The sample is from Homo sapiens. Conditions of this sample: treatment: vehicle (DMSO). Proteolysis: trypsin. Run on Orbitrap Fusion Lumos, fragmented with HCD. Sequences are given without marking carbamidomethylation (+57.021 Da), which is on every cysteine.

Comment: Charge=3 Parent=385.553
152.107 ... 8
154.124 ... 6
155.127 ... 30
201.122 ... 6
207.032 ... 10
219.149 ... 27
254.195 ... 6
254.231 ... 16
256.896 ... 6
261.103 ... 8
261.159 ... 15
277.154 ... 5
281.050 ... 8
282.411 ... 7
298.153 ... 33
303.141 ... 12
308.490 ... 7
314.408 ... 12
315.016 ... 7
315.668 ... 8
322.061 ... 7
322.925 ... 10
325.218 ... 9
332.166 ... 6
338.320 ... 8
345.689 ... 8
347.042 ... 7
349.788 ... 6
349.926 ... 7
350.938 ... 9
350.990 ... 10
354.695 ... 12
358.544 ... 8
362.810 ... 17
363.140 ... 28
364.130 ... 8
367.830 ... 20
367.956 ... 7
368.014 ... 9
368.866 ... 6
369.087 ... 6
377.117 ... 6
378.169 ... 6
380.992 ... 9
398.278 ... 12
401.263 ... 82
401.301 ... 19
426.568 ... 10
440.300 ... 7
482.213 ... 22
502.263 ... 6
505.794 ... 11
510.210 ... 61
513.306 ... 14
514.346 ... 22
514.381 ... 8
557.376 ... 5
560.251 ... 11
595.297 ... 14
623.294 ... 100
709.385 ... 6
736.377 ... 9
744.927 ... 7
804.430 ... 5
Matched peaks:
155.127 → y1 +K[Label:13C(6)15N(2)]
254.195 → y2 +V
401.263 → y3 +F
514.346 → y4 +I
513.306 → y8++
363.140 → b3-H2O
364.130 → b3-NH3
510.210 → b4-H2O
623.294 → b5-H2O
736.377 → b6-H2O
261.159 → int(FL)
Candidates, best first:
#1 ENHFLIFVK[Label:13C(6)15N(2)]: 0.99
Theoretical neutral mass: 1153.6375 Da
Share of listed intensity explained: 42%
Protein: Schlafen family member 5 (SLFN5, Q08AF3)
Position in protein: 92-100
Species: Homo sapiens
Neutral mass: 1153.637 Da
Order taken from the database: N2-L5